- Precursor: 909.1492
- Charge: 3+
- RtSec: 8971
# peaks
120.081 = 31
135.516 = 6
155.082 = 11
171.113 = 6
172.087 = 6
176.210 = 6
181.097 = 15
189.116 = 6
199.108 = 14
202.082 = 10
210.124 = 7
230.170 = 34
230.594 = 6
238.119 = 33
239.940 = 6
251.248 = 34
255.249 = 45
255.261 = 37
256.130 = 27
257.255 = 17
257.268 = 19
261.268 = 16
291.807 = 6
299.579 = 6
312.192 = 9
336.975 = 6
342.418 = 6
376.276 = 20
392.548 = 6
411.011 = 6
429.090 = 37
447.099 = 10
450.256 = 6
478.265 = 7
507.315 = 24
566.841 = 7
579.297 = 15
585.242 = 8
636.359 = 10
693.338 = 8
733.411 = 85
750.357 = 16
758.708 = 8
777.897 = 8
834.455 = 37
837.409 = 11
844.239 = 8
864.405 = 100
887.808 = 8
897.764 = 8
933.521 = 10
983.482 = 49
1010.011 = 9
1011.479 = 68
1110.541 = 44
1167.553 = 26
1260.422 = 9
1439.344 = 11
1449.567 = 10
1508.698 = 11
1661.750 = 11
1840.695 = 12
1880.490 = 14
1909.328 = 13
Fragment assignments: y1 +K(+229.16) 376.28, y2 +M 507.32, y3 +E 636.36, y4 +P 733.41, y5 +T 834.46, y6 +V 933.52, b2 +(+229.16)-GY 450.26, b3 +E 579.30, b4 +N 693.34, b5 +G 750.36, b6 +N 864.41, b7 +F 1011.48, b8 +V 1110.54, b9 +G 1167.55, a7 983.48, internal-GP 155.08, internal-PT-CO 171.11, internal-PT-H2O 181.10, internal-PT 199.11, internal-SN 202.08, internal-GPT-H2O 238.12, internal-GPT 256.13, internal-PTI 312.19, imm. F 120.08, whole tag 230.17
Possible peptides:
1) (+229.16)-GYENGNFVGPTIISNVTPEMK(+229.16) (very strong)
Theoretical neutral mass: 2724.4198 Da; Error: +2.2 ppm; Share of listed intensity explained: 60%; Source protein: Methylmalonate-semialdehyde/malonate-semialdehyde dehydrogenase [acylating], mitochondrial (A0A3Q2EJU0); Location: 383-403; Protein's organism: Cyprinodon variegatus; Order taken from the database: G1-Y2, P10-N15

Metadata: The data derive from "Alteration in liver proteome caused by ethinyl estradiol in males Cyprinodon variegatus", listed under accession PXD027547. Taxon: Cyprinodon variegatus. Sample conditions: run type: fraction series; material: liver; sex: male; TMT mix: 5 ethinyl estradiol 100 ng/L pools and 5 solvent control (DMSO) pools; time: 7 days exposure. Enzyme: trypsin. Mass spectrometer used: LTQ Orbitrap Elite.